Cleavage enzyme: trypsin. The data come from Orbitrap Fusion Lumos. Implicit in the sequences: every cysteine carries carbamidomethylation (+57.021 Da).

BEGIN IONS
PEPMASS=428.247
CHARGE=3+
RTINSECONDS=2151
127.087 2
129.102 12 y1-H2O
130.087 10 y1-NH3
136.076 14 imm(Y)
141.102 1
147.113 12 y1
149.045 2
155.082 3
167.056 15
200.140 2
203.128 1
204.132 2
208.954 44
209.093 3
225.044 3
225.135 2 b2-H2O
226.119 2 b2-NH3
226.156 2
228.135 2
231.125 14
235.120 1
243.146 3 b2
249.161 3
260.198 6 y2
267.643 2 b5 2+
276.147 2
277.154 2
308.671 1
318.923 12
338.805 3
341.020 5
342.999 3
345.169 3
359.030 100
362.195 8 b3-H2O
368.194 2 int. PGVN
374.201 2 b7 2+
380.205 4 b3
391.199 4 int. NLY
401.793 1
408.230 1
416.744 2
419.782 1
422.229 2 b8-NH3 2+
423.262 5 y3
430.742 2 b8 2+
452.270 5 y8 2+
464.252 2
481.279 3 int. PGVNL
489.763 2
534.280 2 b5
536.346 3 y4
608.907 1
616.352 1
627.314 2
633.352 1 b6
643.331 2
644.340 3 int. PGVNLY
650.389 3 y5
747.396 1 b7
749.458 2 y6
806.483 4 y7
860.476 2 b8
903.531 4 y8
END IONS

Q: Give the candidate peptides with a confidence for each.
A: NKHPGVNLYIK
ID confidence: 99%

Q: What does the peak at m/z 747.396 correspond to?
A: Assignment for m/z 747.396: b7, i.e. the first 7 residues (NKHPGVN), charge 1+.